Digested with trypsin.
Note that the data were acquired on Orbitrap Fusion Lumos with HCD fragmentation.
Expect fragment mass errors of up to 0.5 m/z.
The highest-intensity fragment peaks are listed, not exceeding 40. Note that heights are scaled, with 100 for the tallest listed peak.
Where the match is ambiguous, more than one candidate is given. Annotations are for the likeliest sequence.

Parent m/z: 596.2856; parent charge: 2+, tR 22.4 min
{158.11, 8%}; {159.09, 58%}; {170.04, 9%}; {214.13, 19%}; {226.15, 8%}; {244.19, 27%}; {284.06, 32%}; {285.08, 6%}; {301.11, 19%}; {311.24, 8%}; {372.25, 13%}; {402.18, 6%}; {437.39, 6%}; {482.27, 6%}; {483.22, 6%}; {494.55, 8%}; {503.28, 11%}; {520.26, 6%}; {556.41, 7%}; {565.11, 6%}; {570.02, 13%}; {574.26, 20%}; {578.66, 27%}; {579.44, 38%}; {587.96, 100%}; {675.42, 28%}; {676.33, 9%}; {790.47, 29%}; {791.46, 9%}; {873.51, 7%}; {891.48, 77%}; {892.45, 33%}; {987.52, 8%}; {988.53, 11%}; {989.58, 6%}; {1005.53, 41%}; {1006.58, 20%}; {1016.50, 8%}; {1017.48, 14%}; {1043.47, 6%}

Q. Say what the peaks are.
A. 244.19 = y2 +PK; 372.25 = y3 +K; 574.26 = y5 +SD; 675.42 = y6 +T; 790.47 = y7 +D; 891.48 = y8 +T; 1005.53 = y9 +N; 503.28 = y9^2; 301.11 = b2 +WN; 402.18 = b3 +T; 226.15 = y2-18; 556.41 = y5-18; 873.51 = y8-18; 437.39 = y8-18^2; 987.52 = y9-18; 988.53 = y9-17; 284.06 = b2-17; 1017.48 = a9; 676.33 = y6 isotope; 791.46 = y7 isotope; 892.45 = y8 isotope; 989.58 = y9-17 isotope; 1006.58 = y9 isotope

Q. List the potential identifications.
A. WNTDTSDKPK - very strong, 99%